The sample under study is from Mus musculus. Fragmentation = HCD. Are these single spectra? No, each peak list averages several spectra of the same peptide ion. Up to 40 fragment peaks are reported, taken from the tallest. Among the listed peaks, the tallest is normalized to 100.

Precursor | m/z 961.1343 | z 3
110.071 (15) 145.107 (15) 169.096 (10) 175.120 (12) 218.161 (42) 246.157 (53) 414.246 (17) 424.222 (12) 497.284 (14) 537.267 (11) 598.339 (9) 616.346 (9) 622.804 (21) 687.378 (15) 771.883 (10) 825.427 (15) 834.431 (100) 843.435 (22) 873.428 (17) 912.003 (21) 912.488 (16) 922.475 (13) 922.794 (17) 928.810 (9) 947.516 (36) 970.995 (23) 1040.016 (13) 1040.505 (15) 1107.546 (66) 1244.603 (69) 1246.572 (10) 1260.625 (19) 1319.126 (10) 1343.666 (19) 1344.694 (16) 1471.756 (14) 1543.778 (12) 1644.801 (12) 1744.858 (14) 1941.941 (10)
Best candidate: (+144.10)-TPATTASS(+79.97)PVTTAQVHC(+57.02)LPLSSSSTR - moderate; (+144.10)-TPATTAS(+79.97)SPVTTAQVHC(+57.02)LPLSSSSTR - very weak
Same sequence; the site is what is uncertain.
Protein: Nuclear factor NF-kappa-B p105 subunit (Nfkb1, P25799)
Location: 890-915
Organism: Mus musculus
Peaks accounted for, taking the likeliest candidate: 175.120: y1; 537.267: y5; 834.431: y8; 947.516: y9; 1107.546: y10; 1244.603: y11; 622.804: y11++; 1343.666: y12; 1471.756: y13; 771.883: y14++; 1744.858: y16; 922.475: y17++; 970.995: y18++; 246.157: b1; 414.246: b3; 616.346: b5; 687.378: b6; 497.284: b4-H2O; 598.339: b5-H2O; 843.435: b8-H3PO4; 218.161: a1; 169.096: PA internal; 110.071: H immonium; 145.107: cleaved tag